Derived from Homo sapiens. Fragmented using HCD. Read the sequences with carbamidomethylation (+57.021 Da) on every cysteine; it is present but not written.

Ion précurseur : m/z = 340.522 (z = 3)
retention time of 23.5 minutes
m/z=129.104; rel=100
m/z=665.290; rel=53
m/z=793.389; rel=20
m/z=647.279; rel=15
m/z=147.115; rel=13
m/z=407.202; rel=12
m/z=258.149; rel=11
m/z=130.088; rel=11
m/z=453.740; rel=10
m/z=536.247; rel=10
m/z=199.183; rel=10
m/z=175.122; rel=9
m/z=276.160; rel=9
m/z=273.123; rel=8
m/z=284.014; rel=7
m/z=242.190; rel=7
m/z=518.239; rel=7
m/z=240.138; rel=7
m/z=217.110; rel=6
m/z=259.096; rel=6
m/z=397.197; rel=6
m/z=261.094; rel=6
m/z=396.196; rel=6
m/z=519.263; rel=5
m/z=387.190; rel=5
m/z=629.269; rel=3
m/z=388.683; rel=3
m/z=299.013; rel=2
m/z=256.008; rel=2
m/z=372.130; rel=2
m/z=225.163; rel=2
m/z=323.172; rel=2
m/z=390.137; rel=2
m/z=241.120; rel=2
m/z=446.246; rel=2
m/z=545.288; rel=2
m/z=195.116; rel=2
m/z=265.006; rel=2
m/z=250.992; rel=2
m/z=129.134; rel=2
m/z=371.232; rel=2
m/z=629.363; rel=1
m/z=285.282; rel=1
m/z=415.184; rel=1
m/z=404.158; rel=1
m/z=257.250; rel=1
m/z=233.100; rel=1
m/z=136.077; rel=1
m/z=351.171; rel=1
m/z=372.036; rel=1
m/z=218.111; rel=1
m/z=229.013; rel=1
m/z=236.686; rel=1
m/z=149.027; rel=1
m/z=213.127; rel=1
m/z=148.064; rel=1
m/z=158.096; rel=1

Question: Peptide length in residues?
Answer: The peptide is 8 residues long.

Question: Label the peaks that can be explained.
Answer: y(1)+ +K at 147.115, y(2)+ +E at 276.160, y(3)+ +M at 407.202, y(4)+ +E at 536.247, y(5)+ +E at 665.290, y(6)+ +K at 793.389, y(6)++ at 397.197, y(7)++ +L at 453.740, y(1)-H2O+ at 129.104, y(1)-NH3+ at 130.088, y(2)-H2O+ at 258.149, y(4)-H2O+ at 518.239, y(5)-H2O+ at 647.279, y(6)-NH3++ at 388.683, a(2)+ at 199.183, int. EM-CO at 233.100, int. LK at 242.190, int. EE at 259.096, int. EM at 261.094, int. LKE at 371.232, int. EEM-H2O at 372.130, int. EEM at 390.137

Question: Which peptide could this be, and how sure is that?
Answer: ILKEEMEK - 99%